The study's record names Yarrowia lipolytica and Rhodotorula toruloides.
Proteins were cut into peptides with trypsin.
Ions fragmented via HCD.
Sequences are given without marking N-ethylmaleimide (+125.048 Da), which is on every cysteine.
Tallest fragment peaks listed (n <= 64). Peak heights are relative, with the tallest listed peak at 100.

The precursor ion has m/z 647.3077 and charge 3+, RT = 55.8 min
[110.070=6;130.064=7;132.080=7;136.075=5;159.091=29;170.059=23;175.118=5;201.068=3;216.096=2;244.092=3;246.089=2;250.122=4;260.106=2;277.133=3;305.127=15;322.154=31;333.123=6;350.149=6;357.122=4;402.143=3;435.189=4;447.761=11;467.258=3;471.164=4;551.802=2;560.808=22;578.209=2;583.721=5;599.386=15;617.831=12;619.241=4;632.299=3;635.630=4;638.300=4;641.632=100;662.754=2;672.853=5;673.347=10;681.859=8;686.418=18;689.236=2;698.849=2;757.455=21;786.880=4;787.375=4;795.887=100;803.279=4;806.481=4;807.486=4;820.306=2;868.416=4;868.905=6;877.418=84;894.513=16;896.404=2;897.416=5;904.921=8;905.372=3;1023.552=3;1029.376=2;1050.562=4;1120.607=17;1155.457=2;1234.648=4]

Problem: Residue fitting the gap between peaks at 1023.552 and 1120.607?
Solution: They sit 97.055 apart, and that matches proline (P) (residue mass 97.053).

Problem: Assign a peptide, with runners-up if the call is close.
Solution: WYCQNPEHASPTIIR
Probability correct: 99%

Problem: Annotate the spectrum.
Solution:
* 110.07 = immonium H
* 136.08 = immonium Y
* 159.09 = immonium W
* 175.12 = y1
* 322.15 = a2
* 350.15 = b2
* 357.12 = CQ internal
* 447.76 = y8^2+
* 471.16 = CQN internal
* 551.80 = y10-18^2+
* 560.81 = y10^2+
* 578.21 = b3
* 583.72 = b8-17^2+
* 599.39 = y5
* 617.83 = y11^2+
* 619.24 = b9-17^2+
* 641.63 = parent-17^3+
* 662.75 = b10-17^2+
* 672.85 = y12-18^2+
* 673.35 = y12-17^2+
* 681.86 = y12^2+
* 686.42 = y6
* 689.24 = b4-17
* 757.46 = y7
* 786.88 = y13-18^2+
* 787.38 = y13-17^2+
* 795.89 = y13^2+
* 803.28 = b5-17
* 820.31 = b5
* 868.42 = y14-18^2+
* 868.91 = y14-17^2+
* 877.42 = y14^2+
* 894.51 = y8
* 1023.55 = y9
* 1029.38 = b7-17
* 1120.61 = y10
* 1234.65 = y11

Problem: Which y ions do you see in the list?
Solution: y1, y5, y6, y7, y8, y9, y10, y11, y12, y13 and y14.

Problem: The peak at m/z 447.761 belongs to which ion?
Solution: The peak at m/z 447.761 is the ion y8^2+, which here means the last 8 residues (HASPTIIR), charge 2+.

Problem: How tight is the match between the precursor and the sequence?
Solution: The theoretical m/z is 647.3088, which gives an error of -1.7 ppm.

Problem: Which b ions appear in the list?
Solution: b2, b3 and b5.